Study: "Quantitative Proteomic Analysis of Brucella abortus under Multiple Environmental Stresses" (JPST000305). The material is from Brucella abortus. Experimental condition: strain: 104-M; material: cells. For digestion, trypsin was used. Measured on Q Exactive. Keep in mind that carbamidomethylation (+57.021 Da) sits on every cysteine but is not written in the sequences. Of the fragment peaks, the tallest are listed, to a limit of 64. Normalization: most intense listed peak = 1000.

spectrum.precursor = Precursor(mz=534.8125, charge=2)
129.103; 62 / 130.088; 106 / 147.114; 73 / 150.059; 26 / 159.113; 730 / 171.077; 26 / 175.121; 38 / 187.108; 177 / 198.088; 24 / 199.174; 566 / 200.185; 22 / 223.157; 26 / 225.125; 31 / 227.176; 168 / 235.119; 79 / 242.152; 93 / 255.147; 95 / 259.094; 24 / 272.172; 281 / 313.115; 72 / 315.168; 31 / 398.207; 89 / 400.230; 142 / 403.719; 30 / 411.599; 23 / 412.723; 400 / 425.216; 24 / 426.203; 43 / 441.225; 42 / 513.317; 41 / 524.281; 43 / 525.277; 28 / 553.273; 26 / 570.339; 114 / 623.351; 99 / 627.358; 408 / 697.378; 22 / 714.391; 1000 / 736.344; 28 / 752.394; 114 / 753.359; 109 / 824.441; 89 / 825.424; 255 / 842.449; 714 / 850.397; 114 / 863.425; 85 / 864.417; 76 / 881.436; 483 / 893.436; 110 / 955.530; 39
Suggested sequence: LLQSGGLQPR 99%
Molecular formula: C46H81N15O14 | Calculated mass: 1067.6087 Da | Error: +1.6 ppm | Explained intensity: 52% | Backbone bonds with an ion: 9 of 9 | Precursor neutral mass: 1067.610 Da | Stretches of unproven order: none
Annotated peaks: 175.121: y1, 272.172: y2, 400.230: y3, 513.317: y4, 570.339: y5, 627.358: y6, 714.391: y7, 842.449: y8, 955.530: y9, 227.176: b2, 255.147: y2-17, 824.441: y8-18, 825.424: y8-17, 412.723: y8-18^2, 242.152: int(LQ), 315.168: int(SGGL)